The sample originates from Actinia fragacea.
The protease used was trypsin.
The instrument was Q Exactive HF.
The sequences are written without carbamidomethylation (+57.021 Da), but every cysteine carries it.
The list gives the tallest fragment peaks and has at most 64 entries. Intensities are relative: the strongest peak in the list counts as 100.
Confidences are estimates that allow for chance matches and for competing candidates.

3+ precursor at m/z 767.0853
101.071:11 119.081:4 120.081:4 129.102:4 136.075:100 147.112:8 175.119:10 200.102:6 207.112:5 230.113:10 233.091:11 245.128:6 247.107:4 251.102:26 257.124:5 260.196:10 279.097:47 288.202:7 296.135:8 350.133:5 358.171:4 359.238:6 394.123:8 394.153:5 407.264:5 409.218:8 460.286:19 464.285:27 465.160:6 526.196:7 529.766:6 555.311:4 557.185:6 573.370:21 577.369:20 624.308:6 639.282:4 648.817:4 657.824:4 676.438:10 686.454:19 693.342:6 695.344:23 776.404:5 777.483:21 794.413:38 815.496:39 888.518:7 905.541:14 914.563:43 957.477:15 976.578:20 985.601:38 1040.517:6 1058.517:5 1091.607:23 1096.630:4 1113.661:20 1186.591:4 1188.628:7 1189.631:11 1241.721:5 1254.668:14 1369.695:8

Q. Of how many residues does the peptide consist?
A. Length: 21 residues.

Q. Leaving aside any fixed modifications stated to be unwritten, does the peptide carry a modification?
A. No, none to report.

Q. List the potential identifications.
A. TGHLSQAVYTQQAVEILTALR
Chance of being right: 99%
Lower-ranked matches: none

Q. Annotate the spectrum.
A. 136.075 (imm(Y)), 914.563 (y8+), 815.496 (y7+), 794.413 (b8+), 985.601 (y9+), 695.344 (b7+), 573.370 (y5+), 1113.661 (y10+), 686.454 (y6+), 460.286 (y4+), 957.477 (b9+), 101.071 (imm(Q)), 230.113 (internal TQ), 175.119 (y1+), 296.135 (b3+), 409.218 (b4+), 288.202 (y2+), 693.342 (b13++), 359.238 (y3+), 1040.517 (b10-H2O+), 529.766 (b10++), 200.102 (internal QA), 624.308 (b6+), 1241.721 (y11+), 776.404 (b8-H2O+), 257.124 (internal QQ), 1058.517 (b10+), 1186.591 (b11+), 657.824 (b12++), 648.817 (b12-H2O++), 1096.630 (y10-NH3+), 358.171 (internal TQQ)

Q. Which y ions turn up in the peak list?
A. y1, y2, y3, y4, y5, y6, y7, y8, y9, y10 and y11.

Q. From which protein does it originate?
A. Protein LZIC-like (LOC116291430, A0A6P8HHN3, Actinia tenebrosa), residues 119 to 139.

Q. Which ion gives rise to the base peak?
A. Peak m/z 136.075 -> imm(Y): the immonium ion of tyrosine.

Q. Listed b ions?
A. b3, b4, b6, b7, b8, b9, b10, b11, b12 and b13.